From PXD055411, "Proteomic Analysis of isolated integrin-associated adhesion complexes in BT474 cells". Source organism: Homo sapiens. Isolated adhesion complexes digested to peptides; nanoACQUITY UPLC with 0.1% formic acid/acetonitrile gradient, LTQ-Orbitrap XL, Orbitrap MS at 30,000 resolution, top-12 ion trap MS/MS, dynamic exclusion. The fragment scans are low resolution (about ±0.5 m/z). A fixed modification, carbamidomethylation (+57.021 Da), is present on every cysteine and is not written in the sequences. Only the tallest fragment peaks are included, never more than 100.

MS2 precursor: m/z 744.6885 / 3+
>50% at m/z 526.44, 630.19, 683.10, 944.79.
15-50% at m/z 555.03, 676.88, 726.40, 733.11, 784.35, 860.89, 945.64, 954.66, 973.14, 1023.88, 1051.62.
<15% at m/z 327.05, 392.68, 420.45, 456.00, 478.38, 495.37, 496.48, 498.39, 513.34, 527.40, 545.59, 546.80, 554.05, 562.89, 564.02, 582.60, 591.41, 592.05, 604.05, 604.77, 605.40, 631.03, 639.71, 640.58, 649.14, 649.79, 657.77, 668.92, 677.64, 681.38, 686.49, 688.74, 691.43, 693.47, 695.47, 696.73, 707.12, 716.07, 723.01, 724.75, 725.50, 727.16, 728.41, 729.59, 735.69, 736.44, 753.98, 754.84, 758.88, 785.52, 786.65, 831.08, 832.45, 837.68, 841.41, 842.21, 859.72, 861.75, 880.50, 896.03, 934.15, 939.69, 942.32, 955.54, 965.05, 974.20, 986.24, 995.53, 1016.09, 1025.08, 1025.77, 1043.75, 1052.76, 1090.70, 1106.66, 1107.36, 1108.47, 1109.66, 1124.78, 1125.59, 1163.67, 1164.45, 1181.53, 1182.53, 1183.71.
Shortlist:
* GETGPAGRP(ox)GEVGPP(ox)GP(ox)P(ox)GPAGEK (40%)
* GETGPAGRP(ox)GEVGPP(ox)GP(ox)PGP(ox)AGEK (25%)
* GETGPAGRP(ox)GEVGPP(ox)GPP(ox)GP(ox)AGEK (25%)
From protein: Collagen alpha-1(I) chain (COL1A1, P02452) | Species: Homo sapiens
Identified fragments (best match):
ion	m/z
y8	784.35
y9	841.41
y10	954.66
y11	1051.62
y11^2	526.44
y12	1108.47
y12^2	555.03
y13^2	604.77
y14^2	668.92
y16^2	753.98
y18^2	860.89
y20^2	944.79
y20^3	630.19
y21^2	973.14
y22^2	1023.88
y22^3	683.10
b8	726.40
b12^2	562.89
b13	1181.53
b13^2	591.41
b14^2	639.71
b15^2	696.73
b16^2	724.75
b23^2	1043.75
b6 or b11^2	513.34
y8 M+1	785.52
y9 M+1	842.21
y10 M+1	955.54
y11 M+1	1052.76
y12 M+1	1109.66
b13 M+1	1182.53